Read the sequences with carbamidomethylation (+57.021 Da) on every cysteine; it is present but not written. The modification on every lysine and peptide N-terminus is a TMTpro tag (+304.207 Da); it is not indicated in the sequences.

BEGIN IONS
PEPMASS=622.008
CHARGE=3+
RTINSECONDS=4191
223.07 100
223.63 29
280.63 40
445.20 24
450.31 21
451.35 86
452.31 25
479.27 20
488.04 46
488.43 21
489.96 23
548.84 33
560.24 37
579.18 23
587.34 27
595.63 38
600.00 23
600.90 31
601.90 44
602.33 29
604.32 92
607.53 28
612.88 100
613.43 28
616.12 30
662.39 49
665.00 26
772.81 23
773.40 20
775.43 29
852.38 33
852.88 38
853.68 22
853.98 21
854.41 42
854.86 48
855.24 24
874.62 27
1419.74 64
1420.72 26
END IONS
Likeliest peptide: IEDIVTVTEDGGRR, probability 90%
Modifications: only the fixed ones | Elemental formula: C72[13C]7H135N21[15N]2O28 | Matched intensity: 34% | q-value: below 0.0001 | Organism: Streptomyces formicae
Marked peaks: y4++ (223.07) | y5++ (280.63) | y4+ or y8++ (445.20) | b6++ (488.43) | y5+ (560.24) | y11++ (601.90) | prec-H2O+++ (616.12) | b3+ (662.39) | y7-NH3+ (773.40) | b4+ (775.43) | b5+ (874.62) | b10+ (1419.74) | b10+ M+1 (1420.72)

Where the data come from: Material from Streptomyces formicae was analysed. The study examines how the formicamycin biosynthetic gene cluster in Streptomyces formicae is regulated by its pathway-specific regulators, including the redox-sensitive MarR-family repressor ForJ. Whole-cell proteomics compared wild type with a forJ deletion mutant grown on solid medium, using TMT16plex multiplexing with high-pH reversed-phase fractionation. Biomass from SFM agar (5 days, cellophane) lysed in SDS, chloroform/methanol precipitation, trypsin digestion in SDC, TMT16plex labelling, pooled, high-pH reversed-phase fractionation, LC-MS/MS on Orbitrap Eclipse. The digesting enzyme was trypsin. The spectra come from Orbitrap Eclipse, and fragmentation was by CID. Fragments were measured at unit resolution, so match them within 0.5 m/z.